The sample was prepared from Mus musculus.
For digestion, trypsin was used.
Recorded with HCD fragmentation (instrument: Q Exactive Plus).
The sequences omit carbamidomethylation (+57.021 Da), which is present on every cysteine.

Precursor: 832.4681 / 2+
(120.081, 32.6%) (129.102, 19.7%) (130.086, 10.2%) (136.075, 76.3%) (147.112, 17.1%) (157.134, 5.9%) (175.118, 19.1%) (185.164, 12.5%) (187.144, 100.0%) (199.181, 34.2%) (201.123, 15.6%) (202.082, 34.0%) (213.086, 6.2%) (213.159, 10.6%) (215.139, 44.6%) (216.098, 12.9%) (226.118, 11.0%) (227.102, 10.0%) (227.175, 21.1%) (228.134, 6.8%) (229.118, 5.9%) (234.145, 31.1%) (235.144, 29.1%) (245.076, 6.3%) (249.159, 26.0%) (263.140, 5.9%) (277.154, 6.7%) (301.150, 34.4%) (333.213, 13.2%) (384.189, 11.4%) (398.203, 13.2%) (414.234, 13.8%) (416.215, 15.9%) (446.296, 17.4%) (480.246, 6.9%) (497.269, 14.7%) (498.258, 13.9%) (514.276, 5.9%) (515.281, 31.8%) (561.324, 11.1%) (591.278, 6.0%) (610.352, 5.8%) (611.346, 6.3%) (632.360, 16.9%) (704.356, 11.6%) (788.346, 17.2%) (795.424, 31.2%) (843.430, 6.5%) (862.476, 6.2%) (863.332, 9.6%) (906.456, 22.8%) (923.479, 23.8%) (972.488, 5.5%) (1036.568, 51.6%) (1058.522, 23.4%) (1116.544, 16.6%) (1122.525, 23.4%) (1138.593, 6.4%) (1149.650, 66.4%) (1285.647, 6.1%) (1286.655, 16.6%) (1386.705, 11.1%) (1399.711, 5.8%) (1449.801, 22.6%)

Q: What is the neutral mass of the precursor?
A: 1662.922 Da, found by subtracting 1.00728 from the m/z and multiplying the difference by 2.

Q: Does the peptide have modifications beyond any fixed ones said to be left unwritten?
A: No.

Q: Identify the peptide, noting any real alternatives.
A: TISNVLLQYADIVSK (prob. 0.99)

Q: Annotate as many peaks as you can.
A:
a2 187.144
immonium Y 136.075
y10 1149.650
y9 1036.568
b2 215.139
internal SNV 301.150
internal LL-CO 199.181
internal SN 202.082
b5 515.281
y7 795.424
y2 234.145
y8 923.479
y8-NH3 906.456
y13 1449.801
internal LL 227.175
y1-H2O 129.102
y4 446.296
y1 147.112
y6 632.360
b4 416.215
internal IS 201.123
b5-H2O 497.269
b5-NH3 498.258
internal ISNV 414.234
b4-H2O 398.203
y3 333.213
internal VL-CO 185.164
y5 561.324
internal VL 213.159
y1-NH3 130.086
internal DI 229.118
b6-H2O 610.352

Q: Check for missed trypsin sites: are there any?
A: Zero missed sites.